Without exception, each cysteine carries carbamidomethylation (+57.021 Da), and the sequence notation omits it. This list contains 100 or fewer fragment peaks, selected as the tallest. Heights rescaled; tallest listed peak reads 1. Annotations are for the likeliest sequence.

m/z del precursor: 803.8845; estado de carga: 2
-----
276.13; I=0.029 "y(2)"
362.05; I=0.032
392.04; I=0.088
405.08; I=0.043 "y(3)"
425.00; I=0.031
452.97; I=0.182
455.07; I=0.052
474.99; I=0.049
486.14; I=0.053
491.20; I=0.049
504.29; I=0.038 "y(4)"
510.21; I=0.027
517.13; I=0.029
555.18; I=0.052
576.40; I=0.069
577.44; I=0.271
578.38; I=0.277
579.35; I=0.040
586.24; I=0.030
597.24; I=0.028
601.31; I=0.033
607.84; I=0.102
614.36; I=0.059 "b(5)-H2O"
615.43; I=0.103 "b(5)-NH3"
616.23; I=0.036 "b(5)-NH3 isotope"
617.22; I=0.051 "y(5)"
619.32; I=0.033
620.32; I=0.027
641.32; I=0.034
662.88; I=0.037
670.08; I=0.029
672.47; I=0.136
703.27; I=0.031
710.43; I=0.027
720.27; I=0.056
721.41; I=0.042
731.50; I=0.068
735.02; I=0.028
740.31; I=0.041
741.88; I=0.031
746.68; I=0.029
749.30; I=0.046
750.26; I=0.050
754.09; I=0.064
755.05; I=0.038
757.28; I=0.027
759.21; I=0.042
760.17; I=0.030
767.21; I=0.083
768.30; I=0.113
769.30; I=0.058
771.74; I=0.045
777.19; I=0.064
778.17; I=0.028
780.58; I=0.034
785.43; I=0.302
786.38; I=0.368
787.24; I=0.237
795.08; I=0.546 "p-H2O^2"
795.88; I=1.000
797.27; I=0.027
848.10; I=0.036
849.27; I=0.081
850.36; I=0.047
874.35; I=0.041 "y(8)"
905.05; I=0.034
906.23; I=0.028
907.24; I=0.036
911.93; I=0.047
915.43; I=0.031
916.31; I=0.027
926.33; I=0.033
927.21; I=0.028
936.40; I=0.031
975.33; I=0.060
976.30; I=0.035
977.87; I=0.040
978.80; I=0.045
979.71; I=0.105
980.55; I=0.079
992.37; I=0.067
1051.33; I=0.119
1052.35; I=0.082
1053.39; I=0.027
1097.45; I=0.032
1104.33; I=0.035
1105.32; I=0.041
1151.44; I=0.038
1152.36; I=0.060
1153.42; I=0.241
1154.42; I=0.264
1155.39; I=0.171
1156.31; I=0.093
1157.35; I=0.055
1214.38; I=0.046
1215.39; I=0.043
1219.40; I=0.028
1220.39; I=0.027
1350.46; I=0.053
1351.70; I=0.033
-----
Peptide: QKMDETGAELVEEK
Probability: 90%
Competing matches: none found
PTMs: none
Chemical formula: C66H111N17O27S
Calculated mass: 1605.7556 Da
Precursor error: -0.7 ppm
Explained intensity: 12%
Observed mass: 1605.754 Da

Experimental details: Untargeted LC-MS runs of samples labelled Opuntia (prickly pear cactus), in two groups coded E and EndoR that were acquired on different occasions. Proteolysis was carried out with trypsin. Fragmentation was carried out by CID. Fragment tolerance: 0.5 m/z.